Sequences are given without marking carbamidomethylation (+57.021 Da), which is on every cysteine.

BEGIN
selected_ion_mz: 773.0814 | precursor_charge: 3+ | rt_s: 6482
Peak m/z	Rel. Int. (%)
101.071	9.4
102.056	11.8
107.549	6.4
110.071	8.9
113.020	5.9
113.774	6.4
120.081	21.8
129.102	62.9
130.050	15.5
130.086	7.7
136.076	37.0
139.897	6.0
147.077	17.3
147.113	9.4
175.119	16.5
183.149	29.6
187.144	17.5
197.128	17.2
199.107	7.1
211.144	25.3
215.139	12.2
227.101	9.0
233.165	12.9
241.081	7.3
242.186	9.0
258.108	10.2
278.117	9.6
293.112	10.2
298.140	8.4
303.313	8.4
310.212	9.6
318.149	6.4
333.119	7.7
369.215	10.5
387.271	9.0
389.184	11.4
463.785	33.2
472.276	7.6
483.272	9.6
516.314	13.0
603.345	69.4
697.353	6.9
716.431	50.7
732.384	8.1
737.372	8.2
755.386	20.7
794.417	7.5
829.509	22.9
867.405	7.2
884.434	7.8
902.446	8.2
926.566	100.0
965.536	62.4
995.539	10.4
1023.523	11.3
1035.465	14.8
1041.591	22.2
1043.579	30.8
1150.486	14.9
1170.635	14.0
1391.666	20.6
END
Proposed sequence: LKPSLASASYEEDPLISELVR 0.98
Elemental formula: C103H169N25O35
Mass error: +0.5 ppm
Bonds covered: 10 of 20
Measured neutral mass: 2316.222 Da
Cleavage: one end was not made by the enzyme
Labelled peaks:
E immonium	102.056
Y immonium	136.076
y(1)	175.119
b(2)	242.186
int PSLA	369.215
y(3)	387.271
y(8)(2+)	463.785
y(4)	516.314
y(5)	603.345
y(6)	716.431
y(7)	829.509
y(8)	926.566
y(9)	1041.591
y(10)	1170.635
b(13)	1391.666

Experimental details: The digestion used trypsin. Ions fragmented via HCD.